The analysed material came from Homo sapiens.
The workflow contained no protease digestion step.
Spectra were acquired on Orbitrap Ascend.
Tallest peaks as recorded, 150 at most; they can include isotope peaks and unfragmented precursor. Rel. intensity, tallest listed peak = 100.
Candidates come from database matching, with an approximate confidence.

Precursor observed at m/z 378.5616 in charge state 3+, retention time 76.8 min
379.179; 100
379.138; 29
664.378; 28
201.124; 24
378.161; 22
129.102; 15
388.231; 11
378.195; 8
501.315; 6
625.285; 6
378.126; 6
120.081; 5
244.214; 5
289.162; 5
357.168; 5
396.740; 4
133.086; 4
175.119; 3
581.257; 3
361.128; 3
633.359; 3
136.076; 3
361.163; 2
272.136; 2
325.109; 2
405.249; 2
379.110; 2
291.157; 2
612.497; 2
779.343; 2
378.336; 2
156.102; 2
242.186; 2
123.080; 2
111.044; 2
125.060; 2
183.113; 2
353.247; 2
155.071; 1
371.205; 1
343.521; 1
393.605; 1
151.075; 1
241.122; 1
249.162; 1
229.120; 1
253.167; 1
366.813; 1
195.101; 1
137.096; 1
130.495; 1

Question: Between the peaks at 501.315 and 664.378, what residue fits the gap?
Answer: Difference 163.063, in line with tyrosine (Y) (residue mass 163.063).

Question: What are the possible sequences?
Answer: DIIKYIVNR
Match confidence: 99%
Alternatives: -

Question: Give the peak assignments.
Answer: 136.076 = immonium Y | 175.119 = y1 | 201.124 = a2 | 229.120 = b2 | 242.186 = int IK | 272.136 = y2-NH3 | 289.162 = y2 | 371.205 = y3-NH3 | 388.231 = y3 | 396.740 = y6++ | 405.249 = int IKY | 501.315 = y4 | 633.359 = b5 | 664.378 = y5

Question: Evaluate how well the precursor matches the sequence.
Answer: Theory gives m/z 378.5608; the error is then +2.2 ppm.

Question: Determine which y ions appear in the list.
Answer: y1, y2, y3, y4, y5 and y6.

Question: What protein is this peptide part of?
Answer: STE20/SPS1-related proline-alanine-rich protein kinase (STK39, Q9UEW8), residues 148 to 156.